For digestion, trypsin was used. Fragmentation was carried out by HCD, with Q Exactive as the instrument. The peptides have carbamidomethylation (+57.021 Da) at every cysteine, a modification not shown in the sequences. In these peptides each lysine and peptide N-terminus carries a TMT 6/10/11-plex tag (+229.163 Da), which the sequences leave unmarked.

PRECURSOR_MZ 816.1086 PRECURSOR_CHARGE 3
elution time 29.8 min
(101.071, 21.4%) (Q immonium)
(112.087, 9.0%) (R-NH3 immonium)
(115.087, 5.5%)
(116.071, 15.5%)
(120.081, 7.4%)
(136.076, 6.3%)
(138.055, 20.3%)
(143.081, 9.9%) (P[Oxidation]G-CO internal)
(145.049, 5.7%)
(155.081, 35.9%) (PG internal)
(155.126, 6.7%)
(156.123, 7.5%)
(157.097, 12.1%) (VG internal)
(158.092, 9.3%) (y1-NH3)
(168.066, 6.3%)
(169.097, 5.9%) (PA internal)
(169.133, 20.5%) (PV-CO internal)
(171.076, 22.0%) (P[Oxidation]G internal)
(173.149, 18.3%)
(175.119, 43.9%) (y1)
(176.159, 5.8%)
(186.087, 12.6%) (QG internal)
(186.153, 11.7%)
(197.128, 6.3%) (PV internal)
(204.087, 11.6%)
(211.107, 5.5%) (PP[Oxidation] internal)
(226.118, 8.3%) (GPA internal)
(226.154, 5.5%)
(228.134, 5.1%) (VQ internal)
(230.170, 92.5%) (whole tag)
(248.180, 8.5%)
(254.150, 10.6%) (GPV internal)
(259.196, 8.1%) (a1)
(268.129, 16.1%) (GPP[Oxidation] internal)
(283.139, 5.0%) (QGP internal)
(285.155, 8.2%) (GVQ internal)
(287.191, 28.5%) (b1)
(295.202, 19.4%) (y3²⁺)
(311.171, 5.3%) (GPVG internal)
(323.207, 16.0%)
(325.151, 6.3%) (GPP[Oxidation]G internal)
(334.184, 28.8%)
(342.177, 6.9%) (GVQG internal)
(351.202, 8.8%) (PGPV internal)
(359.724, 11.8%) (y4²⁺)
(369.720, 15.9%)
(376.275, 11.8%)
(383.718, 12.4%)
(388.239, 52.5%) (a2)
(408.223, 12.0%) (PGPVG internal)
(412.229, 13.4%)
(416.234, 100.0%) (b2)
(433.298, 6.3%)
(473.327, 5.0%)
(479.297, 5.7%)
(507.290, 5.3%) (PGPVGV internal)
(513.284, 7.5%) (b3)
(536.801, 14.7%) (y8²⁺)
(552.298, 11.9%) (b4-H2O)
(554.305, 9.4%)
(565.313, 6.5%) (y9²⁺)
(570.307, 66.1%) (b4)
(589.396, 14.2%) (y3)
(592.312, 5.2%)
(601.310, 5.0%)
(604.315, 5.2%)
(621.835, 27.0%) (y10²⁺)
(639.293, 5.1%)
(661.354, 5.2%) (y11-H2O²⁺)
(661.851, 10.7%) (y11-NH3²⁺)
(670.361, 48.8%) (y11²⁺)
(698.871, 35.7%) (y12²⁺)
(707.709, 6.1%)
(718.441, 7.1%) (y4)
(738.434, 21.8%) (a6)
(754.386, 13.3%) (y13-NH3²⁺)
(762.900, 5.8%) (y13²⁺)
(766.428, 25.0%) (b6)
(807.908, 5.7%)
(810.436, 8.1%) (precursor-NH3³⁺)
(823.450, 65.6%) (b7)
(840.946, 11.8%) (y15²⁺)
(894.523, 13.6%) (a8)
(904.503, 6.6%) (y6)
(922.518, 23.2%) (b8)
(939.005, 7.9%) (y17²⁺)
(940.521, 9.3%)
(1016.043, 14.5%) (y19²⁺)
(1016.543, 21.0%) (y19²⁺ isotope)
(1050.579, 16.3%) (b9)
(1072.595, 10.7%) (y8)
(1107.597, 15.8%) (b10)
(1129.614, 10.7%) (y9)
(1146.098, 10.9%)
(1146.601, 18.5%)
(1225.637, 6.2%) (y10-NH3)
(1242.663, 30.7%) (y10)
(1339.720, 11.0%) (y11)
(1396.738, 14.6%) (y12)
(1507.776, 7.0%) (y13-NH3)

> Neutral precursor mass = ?
2445.304 Da = 3 × (m/z − 1.00728).

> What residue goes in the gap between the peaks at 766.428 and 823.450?
Taking the difference yields 57.022, in agreement with glycine (G), residue mass 57.021.

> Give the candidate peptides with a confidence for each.
1. GEPGPVGVQGPP[Oxidation]GPAGEEGKR (90%)